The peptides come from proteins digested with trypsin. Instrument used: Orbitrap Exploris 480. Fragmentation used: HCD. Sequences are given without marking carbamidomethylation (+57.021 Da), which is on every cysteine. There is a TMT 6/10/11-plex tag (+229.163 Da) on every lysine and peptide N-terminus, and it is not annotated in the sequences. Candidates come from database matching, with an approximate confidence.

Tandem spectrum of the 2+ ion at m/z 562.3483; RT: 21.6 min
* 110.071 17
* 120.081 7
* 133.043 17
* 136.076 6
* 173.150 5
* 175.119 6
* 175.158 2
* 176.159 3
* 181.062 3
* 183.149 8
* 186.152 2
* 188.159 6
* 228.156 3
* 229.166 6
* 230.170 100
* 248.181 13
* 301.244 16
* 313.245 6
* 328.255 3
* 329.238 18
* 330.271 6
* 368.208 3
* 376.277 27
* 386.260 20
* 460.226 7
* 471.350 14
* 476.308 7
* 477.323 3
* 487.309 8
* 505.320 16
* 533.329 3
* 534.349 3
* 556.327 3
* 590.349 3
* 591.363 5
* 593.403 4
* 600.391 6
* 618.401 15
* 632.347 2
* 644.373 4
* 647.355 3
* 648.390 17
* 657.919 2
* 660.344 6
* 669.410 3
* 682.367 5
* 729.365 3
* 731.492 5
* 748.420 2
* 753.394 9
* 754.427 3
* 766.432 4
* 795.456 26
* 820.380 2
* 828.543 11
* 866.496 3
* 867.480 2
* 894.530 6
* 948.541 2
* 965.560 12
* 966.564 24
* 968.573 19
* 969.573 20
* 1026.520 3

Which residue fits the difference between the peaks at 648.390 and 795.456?
The spacing comes out at 147.066. That corresponds to phenylalanine (F), residue mass 147.068.

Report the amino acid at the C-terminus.
The residue is lysine (K).

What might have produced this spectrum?
VFGGASK (probable, 95%)

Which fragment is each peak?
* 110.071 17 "unknown"
* 120.081 7 "immonium F"
* 133.043 17 "unknown"
* 136.076 6 "unknown"
* 173.150 5 "unknown"
* 175.119 6 "unknown"
* 175.158 2 "unknown"
* 176.159 3 "unknown"
* 181.062 3 "unknown"
* 183.149 8 "unknown"
* 186.152 2 "unknown"
* 188.159 6 "unknown"
* 228.156 3 "unknown"
* 229.166 6 "unknown"
* 230.170 100 "whole tag"
* 248.181 13 "unknown"
* 301.244 16 "a1"
* 313.245 6 "unknown"
* 328.255 3 "unknown"
* 329.238 18 "b1"
* 330.271 6 "unknown"
* 368.208 3 "unknown"
* 376.277 27 "y1"
* 386.260 20 "unknown"
* 460.226 7 "unknown"
* 471.350 14 "unknown"
* 476.308 7 "b2"
* 477.323 3 "unknown"
* 487.309 8 "unknown"
* 505.320 16 "unknown"
* 533.329 3 "b3"
* 534.349 3 "y3"
* 556.327 3 "unknown"
* 590.349 3 "b4"
* 591.363 5 "y4"
* 593.403 4 "unknown"
* 600.391 6 "unknown"
* 618.401 15 "unknown"
* 632.347 2 "unknown"
* 644.373 4 "unknown"
* 647.355 3 "unknown"
* 648.390 17 "y5"
* 657.919 2 "unknown"
* 660.344 6 "unknown"
* 669.410 3 "unknown"
* 682.367 5 "unknown"
* 729.365 3 "unknown"
* 731.492 5 "unknown"
* 748.420 2 "b6"
* 753.394 9 "unknown"
* 754.427 3 "unknown"
* 766.432 4 "unknown"
* 795.456 26 "y6"
* 820.380 2 "unknown"
* 828.543 11 "unknown"
* 866.496 3 "unknown"
* 867.480 2 "unknown"
* 894.530 6 "unknown"
* 948.541 2 "unknown"
* 965.560 12 "unknown"
* 966.564 24 "unknown"
* 968.573 19 "unknown"
* 969.573 20 "unknown"
* 1026.520 3 "unknown"

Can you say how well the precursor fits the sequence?
We calculate m/z 562.3474, so the error is +1.6 ppm.

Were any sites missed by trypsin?
Zero missed sites.

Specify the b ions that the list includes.
b1, b2, b3, b4 and b6.